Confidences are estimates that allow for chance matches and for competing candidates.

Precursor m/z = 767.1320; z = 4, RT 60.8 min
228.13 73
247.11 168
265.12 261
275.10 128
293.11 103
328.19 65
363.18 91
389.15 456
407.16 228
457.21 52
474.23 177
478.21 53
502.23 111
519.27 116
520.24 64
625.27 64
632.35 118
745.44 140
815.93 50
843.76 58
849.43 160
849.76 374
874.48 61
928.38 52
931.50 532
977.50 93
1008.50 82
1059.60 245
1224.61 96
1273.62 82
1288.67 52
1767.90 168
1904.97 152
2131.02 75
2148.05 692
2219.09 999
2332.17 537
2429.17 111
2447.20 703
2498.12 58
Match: EYNIVDIAGGEHHSLAANDKGELLTWGR, probability 0.99
Modified residues: none
Matched intensity: 88%
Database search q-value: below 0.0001
Source protein: RCC1-like domain-containing protein (SMACR_00722, A0A8S9A1E7)
Residues the ladder does not order: E1-Y2, G9-E11, S14-A17, N18-D19, T25-R28
What each peak is:
ion	m/z
y_4	519.27
y_5 +L	632.35
y_6 +L	745.44
y_7 +E	874.48
y_8 +G	931.50
y_9 +K	1059.60
y_11 +ND	1288.67
y_15²⁺	815.93
y_16 +H	1767.90
y_17 +H	1904.97
y_20 +GGE	2148.05
y_21 +A	2219.09
y_22 +I	2332.17
y_23 +D	2447.20
y_24²⁺ +V	1273.62
y_24³⁺	849.43
b_2 +EY	293.11
b_3 +N	407.16
b_4 +I	520.24
b_24³⁺	849.76
y_18-H2O²⁺	1008.50
y_20-NH3	2131.02
y_23-H2O	2429.17
b_2-H2O	275.10
b_3-H2O	389.15
b_4-H2O	502.23
a_2	265.12
int. NI	228.13
int. IVD	328.19

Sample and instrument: The material is from Sordaria macrospora. Experimental condition: strain: R19027 (wild type); genotype: wild type; genome: PRJNA391581; material: mycelium; time: 7 days; medium: BMM liquid medium; method: trypsin digestion, pH 8. Protease: trypsin.